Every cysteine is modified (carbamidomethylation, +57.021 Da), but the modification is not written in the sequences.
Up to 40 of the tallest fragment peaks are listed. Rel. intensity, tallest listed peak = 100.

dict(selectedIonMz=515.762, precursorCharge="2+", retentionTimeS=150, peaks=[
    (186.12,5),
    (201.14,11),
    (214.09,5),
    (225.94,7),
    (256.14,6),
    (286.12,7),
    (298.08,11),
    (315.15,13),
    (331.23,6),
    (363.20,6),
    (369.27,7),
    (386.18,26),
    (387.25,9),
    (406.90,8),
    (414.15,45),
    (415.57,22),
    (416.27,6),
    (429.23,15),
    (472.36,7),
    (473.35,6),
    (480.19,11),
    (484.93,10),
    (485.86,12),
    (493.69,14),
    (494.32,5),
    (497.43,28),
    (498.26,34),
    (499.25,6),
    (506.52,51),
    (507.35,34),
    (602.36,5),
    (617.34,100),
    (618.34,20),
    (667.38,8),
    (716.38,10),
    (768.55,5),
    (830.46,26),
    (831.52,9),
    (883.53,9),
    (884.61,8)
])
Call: AENVTSPGGAK
Posterior probability: 99%
Modifications: none
Chemical formula: C42H71N13O17
Calculated monoisotopic mass: 1029.5091 Da
Intensity explained: 62%
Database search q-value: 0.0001
Protein match: Mitochondrial RNA binding protein (Tb11.02.5770, Q384M8)
Neutral mass: 1029.509 Da
Order taken from the database: T5-S6, P7-K11
Peak annotations:
m/z 617.34: y7
m/z 506.52: precursor-H2O^2
m/z 414.15: b4
m/z 498.26: b5-NH3 or y6-H2O
m/z 386.18: a4
m/z 830.46: y9
m/z 618.34: y7 iso1
m/z 429.23: y5
m/z 315.15: b3
m/z 298.08: b3-NH3
m/z 480.19: y10^2
m/z 201.14: b2
m/z 716.38: y8
m/z 831.52: y9 iso1
m/z 406.90: y9-H2O^2
m/z 602.36: b6

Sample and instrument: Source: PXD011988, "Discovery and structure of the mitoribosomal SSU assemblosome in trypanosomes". Derived from Trypanosoma brucei brucei TREU927. Affinity-purified small subunit assembly intermediate of the Trypanosoma brucei mitochondrial ribosome was analysed by LC-MS/MS to inventory mitoribosomal proteins and maturation factors. The inventory supported a cryo-EM structure. No comparison groups are designed. Digestion was done with trypsin. MS used: LTQ Orbitrap Elite. Fragments were measured at unit resolution, so match them within 0.5 m/z.